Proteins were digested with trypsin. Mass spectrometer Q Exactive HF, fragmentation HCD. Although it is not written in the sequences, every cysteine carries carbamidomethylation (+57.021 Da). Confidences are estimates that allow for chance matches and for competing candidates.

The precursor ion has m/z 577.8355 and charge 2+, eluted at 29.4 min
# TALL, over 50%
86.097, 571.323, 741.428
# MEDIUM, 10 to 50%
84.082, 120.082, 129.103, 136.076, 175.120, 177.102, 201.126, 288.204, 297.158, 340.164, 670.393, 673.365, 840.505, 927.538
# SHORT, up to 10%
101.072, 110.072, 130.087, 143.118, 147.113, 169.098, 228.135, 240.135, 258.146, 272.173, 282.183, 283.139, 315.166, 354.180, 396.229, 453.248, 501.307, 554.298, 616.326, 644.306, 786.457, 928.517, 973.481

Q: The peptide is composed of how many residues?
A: Residues: 12.

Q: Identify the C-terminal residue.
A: R, arginine.

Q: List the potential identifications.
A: GGLSVAVPGEIR
P(correct): 99%

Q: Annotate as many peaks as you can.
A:
imm. L/I	86.097
y1	175.120
internal-LS	201.126
b3	228.135
internal-GLS-H2O	240.135
internal-GLS	258.146
y2	288.204
b4-H2O	297.158
b4	315.166
b5-H2O	396.229
y5-NH3	554.298
y5	571.323
y6	670.393
y7	741.428
y8	840.505
y9	927.538

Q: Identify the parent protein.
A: Glutathione hydrolase 1 proenzyme (GGT1, P19440), residues 128 to 139 (shared; other genes: 2).